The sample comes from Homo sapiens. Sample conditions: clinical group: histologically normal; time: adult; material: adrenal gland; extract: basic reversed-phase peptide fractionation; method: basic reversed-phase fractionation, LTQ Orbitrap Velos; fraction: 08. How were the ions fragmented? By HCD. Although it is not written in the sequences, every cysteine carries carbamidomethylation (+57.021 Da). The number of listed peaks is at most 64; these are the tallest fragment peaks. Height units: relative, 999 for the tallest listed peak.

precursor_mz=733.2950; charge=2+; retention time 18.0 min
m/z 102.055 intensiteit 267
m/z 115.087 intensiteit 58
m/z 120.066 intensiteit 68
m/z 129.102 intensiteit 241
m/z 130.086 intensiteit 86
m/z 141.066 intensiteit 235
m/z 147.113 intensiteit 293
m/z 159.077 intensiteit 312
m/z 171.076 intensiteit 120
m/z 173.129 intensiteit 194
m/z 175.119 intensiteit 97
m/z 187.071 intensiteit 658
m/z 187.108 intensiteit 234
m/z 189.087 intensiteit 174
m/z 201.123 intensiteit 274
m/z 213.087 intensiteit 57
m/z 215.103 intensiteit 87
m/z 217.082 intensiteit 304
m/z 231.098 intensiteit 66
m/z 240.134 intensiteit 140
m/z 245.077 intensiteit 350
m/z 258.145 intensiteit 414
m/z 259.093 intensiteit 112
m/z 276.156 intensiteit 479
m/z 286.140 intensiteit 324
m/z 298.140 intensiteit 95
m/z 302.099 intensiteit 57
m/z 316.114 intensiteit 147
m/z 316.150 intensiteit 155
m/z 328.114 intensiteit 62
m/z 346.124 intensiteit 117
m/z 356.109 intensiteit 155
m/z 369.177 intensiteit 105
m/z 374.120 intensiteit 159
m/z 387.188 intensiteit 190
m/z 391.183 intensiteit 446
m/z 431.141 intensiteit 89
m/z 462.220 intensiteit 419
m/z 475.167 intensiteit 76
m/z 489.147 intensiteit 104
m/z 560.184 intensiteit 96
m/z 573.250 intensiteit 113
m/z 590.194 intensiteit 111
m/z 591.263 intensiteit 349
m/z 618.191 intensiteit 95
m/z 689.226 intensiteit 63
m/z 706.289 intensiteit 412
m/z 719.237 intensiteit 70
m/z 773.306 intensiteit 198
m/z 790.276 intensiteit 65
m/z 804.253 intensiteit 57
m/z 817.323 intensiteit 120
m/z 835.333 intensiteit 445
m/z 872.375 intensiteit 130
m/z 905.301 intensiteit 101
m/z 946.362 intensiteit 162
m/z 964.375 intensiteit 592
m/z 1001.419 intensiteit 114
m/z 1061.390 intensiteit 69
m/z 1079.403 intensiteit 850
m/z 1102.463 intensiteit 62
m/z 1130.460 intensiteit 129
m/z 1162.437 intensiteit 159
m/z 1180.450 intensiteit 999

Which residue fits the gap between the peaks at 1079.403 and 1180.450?
The separation is 101.047, consistent with threonine (T) at residue mass 101.048.

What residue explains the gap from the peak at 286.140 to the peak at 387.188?
A residue mass of 101.048, that of threonine (T), matches the observed gap of 101.048.

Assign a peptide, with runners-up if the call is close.
  ADVTDEEDEADEK (99%)

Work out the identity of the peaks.
y1 147.113
y2 276.156
y3 391.183
y4 462.220
y5 591.263
y6 706.289
y7 835.333
y8 964.375
y9 1079.403
y10 1180.450
b2 187.071
b3 286.140
b4 387.188
y1-H2O 129.102
y1-NH3 130.086
y5-H2O 573.250
y7-H2O 817.323
y8-H2O 946.362
y9-H2O 1061.390
y10-H2O 1162.437
b4-H2O 369.177
a2 159.077
a3 258.145
int. VT-CO 173.129
int. DV-CO 187.108
int. TD-CO 189.087
int. VT 201.123
int. DV 215.103
int. TD 217.082
int. EE-CO 231.098
int. DE 245.077
int. EE 259.093
int. DVT-H2O 298.140
int. DEA 316.114
int. DVT 316.150
int. TDE-H2O 328.114
int. TDE 346.124
int. DEE-H2O 356.109
int. DEE 374.120
int. DEAD 431.141
int. TDEE 475.167
int. DEED 489.147
immonium E 102.055

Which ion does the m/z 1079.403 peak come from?
m/z 1079.403 corresponds to y9, i.e. the last 9 residues (DEEDEADEK), charge 1+.

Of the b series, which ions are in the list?
b2, b3 and b4.